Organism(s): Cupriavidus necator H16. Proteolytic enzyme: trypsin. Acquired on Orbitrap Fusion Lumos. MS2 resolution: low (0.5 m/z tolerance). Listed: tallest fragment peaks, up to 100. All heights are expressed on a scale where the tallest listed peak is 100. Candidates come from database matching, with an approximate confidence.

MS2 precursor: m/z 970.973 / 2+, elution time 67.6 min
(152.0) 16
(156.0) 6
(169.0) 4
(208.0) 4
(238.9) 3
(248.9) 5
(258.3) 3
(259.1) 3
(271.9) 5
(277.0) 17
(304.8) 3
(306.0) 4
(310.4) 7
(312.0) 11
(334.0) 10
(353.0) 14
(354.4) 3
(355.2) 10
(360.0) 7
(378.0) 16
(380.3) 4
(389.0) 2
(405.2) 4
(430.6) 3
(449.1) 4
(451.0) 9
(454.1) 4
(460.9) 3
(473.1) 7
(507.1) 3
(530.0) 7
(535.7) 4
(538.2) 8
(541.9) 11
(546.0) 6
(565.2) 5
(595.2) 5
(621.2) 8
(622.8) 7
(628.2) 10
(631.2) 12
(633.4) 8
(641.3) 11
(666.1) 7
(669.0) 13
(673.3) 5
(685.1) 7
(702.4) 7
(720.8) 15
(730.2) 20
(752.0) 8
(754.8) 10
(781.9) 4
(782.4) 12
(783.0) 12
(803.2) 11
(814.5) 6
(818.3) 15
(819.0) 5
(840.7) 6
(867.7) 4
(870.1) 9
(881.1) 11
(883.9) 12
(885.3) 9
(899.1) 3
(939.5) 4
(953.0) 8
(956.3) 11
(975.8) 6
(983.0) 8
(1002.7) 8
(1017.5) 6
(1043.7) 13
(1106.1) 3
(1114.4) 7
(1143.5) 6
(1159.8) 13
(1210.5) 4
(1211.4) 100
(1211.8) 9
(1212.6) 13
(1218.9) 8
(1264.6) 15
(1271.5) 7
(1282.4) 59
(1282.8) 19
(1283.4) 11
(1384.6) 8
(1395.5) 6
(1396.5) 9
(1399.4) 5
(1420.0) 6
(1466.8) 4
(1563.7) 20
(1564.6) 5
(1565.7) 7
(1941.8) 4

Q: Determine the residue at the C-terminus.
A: Arginine, written R.

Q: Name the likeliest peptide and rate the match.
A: M(+15.99)ETPAIAPASAPDTATQPR (confidence 99%)

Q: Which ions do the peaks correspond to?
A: 248.9 (a2) | 271.9 (y2) | 277.0 (b2) | 360.0 (b3-H2O) | 378.0 (b3) | 546.0 (b5) | 631.2 (a6) | 641.3 (b6-H2O) | 673.3 (y6) | 730.2 (b7) | 782.4 (y16++) | 885.3 (y8) | 956.3 (y9) | 1114.4 (y11) | 1211.4 (y12) | 1264.6 (y13-H2O) | 1282.4 (y13) | 1395.5 (y14) | 1466.8 (y15) | 1563.7 (y16) | 1564.6 (y16 isotope)

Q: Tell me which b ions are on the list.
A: b2, b3, b5 and b7.

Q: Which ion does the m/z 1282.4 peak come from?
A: The annotation at m/z 1282.4 is y13, which stands for the last 13 residues (APASAPDTATQPR), charge 1+.

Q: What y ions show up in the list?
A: y2, y6, y8, y9, y11, y12, y13, y14, y15 and y16.

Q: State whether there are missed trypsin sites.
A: None present.